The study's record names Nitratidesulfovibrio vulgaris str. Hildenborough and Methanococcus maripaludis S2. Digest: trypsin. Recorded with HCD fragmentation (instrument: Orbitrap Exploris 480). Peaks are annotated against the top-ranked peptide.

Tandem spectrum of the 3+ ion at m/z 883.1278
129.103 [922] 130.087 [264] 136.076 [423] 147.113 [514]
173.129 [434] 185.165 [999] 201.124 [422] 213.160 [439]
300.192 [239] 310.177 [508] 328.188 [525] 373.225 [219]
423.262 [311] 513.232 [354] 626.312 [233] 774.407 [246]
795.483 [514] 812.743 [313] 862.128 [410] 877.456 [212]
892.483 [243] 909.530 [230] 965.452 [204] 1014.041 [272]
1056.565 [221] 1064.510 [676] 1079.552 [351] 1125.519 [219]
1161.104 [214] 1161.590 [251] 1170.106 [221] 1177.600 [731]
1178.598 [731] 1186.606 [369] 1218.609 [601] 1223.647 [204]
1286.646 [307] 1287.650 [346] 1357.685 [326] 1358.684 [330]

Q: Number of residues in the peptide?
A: Number of residues: 23.

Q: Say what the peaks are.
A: 129.103 = y1-H2O, 130.087 = y1-NH3, 136.076 = immonium Y, 147.113 = y1, 185.165 = a2, 213.160 = b2, 300.192 = a3, 310.177 = y2, 328.188 = b3, 373.225 = int PFK, 423.262 = y3, 795.483 = y6, 877.456 = precursor-NH3+++, 909.530 = y7, 1056.565 = y8, 1064.510 = b10, 1177.600 = b11, 1178.598 = b11 13C, 1286.646 = y10, 1287.650 = y10 13C, 1357.685 = y11, 1358.684 = y11 13C

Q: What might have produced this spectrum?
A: LVDYMDKGAAIIATEM(ox)NPFKLYK
Assignment confidence: high, 99%

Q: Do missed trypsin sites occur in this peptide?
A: n = 2; after K7 and K20.

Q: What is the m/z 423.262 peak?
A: m/z 423.262 is identified as y3, representing the last 3 residues (LYK), charge 1+.